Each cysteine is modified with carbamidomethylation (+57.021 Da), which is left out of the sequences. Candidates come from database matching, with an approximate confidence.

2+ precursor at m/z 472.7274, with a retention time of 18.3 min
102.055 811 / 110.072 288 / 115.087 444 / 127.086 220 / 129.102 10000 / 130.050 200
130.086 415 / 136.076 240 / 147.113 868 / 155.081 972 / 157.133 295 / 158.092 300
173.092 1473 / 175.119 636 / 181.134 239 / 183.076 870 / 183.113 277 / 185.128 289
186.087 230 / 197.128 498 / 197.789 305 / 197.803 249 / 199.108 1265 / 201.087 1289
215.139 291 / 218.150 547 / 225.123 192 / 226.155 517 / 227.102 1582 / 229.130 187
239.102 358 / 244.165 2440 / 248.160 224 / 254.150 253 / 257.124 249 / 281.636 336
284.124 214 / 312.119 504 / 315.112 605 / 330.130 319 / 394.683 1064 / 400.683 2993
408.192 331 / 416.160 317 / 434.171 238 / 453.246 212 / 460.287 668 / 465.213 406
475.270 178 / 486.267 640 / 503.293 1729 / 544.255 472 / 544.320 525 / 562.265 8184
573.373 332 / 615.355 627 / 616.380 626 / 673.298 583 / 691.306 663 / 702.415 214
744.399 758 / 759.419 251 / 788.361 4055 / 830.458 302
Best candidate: (+43.01)-IPEPGCTK
How sure: near certain
Mods: carbamylation on the N-terminus; Chemical formula: C39H65N11O14S; Calculated mass: 943.4433 Da; Error: -3.2 ppm; Intensity explained: 59%; Cleavages seen: 7 of 7; Species: Homo sapiens
Fragment ions:
ion	m/z
immonium E	102.055
internal-PG-CO	127.086
a1	129.102
y1-NH3	130.086
y1	147.113
internal-PG	155.081
internal-PE-CO	199.108
a2	226.155
internal-PE	227.102
y2	248.160
b2	254.150
y5^2	281.636
internal-EPG	284.124
internal-PGC	315.112
y7^2	394.683
y3	408.192
internal-PGCT	416.160
y4	465.213
y5-H2O	544.255
y5	562.265
y6-H2O	673.298
y6	691.306
y7	788.361

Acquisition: The biological source of the sample is Homo sapiens. The sample: material: saliva; clinical group: healthy; fraction: 6. The enzyme used for digestion was trypsin. Precursor fragmentation: HCD.